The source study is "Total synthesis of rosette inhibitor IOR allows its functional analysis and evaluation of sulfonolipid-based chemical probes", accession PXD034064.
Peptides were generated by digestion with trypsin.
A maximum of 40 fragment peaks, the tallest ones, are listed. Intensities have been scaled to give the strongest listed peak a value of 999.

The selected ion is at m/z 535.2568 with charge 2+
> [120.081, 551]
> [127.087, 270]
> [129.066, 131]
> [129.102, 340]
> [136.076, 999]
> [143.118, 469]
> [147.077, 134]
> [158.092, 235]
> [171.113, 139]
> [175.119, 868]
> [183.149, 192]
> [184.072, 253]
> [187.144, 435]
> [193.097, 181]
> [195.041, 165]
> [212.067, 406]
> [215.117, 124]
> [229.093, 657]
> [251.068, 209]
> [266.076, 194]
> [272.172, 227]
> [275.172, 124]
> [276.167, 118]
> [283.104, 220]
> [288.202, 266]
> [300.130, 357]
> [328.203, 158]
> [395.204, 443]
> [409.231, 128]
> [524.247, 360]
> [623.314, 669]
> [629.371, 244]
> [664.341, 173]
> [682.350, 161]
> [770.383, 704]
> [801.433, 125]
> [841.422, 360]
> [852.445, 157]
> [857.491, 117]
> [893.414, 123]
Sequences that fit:
* NNAFVEYGR | confident, 99%
Modifications: none | Elemental formula: C47H68N14O15 | Monoisotopic mass: 1068.4989 Da | Mass error: +0.2 ppm | Intensity explained: 56% | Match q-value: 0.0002 | Precursor neutral mass: 1068.499 Da | Order taken from the database: Y7-G8
Identified fragments:
- immonium F, 120.081
- immonium Y, 136.076
- y1-NH3+, 158.092
- y1+, 175.119
- b2-NH3+, 212.067
- b2+, 229.093
- b3-NH3+, 283.104
- b3+, 300.130
- y3+, 395.204
- y4+, 524.247
- y5+, 623.314
- y6+, 770.383
- y7+, 841.422